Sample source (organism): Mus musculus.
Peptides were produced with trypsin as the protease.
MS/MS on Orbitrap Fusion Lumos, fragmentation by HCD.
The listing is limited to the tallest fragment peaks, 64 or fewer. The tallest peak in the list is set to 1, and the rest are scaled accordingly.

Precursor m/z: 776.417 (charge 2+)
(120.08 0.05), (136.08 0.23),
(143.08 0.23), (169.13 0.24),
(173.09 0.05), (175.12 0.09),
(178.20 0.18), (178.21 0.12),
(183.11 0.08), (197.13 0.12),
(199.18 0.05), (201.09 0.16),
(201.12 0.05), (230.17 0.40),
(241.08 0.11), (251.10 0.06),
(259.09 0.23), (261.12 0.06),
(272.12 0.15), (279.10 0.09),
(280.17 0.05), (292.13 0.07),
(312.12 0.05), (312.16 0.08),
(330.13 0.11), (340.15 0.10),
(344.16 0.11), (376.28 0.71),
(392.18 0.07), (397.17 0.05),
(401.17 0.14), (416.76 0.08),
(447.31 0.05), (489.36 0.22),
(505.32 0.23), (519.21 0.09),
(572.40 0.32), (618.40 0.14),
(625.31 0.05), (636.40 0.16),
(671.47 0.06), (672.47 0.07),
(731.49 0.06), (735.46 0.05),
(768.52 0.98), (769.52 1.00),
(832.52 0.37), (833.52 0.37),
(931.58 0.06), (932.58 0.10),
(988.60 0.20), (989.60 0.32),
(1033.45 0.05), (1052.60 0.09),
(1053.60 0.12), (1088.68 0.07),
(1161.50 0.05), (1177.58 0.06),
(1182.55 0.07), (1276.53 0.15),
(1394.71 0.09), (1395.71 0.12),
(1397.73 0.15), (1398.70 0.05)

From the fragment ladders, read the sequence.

In neutral form, the 2+ precursor at m/z 776.417 has a mass of 1550.819 Da.

Stepping through the y ions from the C-terminus, beginning from water plus a proton (19.018):
y1 376.28: +357.26 = K(+229.16)
y2 489.36: +113.08 = L/I
y3 636.40: +147.04 = M(+15.99)
y4 735.46: +99.06 = V
y5 832.52: +97.06 = P
y7 1052.60: +220.08 = tentatively G + Y, order unknown
From the last y ion up to MH+: 499.23 = an unassigned stretch

Stepping through the b ions from the N-terminus, beginning from a proton (1.007):
b2 143.08: +142.07 = a gap consistent with A + A
b3 272.12: +129.04 = E
b4 401.17: +129.05 = E

Given the precursor mass, the b ion at 401.17 and the y ion at 1052.60 break bonds that are 99.06 apart: V

These singly charged ions give only part of the sequence: {142.07}EEV{220.08}PVM(+15.99)LK(+229.16). L is written for L/I.

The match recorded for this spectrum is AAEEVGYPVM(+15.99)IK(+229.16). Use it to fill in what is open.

AA weighs 142.074, for the gap of 142.07.
GY weighs 220.085, for the gap of 220.08.
Calculated mass 1550.822 Da; observed 1550.819 Da.

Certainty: very strong
Matched peaks:
mz,ion
136.08,imm(Y)
143.08,b2
230.17,whole tag
272.12,b3
312.12,int AEE-H2O
330.13,int AEE
344.16,int PVM(+15.99)
376.28,y1
401.17,b4
489.36,y2
572.40,y3-CH4SO
636.40,y3
671.47,y4-CH4SO
735.46,y4
768.52,y5-CH4SO
832.52,y5
833.52,y5 isotope
931.58,y6-CH4SO
988.60,y7-CH4SO
1052.60,y7
1053.60,y7 isotope